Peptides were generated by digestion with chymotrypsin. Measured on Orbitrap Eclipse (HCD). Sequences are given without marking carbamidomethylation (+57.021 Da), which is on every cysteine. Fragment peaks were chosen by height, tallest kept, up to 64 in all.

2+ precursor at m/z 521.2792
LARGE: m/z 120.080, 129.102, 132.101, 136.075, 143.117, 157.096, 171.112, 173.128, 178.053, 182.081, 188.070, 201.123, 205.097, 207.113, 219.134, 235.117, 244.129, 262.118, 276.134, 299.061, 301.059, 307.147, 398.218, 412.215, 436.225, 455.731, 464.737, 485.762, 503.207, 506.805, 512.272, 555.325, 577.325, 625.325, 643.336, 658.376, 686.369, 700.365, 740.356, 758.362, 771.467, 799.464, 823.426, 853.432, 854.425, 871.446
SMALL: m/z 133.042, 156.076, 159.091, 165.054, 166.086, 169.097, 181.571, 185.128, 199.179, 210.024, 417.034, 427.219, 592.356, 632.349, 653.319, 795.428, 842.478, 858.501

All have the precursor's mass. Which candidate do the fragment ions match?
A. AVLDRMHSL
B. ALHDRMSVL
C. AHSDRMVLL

A fits best.

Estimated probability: 99%
Marked peaks: 871.446 = y7; 143.117 = a2; 758.362 = y6; 171.112 = b2; 686.369 = b6; 512.272 = precursor-H2O++; 455.731 = b8++; 412.215 = b7++; 823.426 = b7; 555.325 = b5; 132.101 = y1; 201.123 = y2-H2O; 625.325 = y5-H2O; 219.134 = y2; 853.432 = y7-H2O; 485.762 = y8++; 854.425 = y7-NH3; 740.356 = y6-H2O; 436.225 = y7++; 643.336 = y5; 235.117 = y4-H2O++; 795.428 = a7; 427.219 = y7-H2O++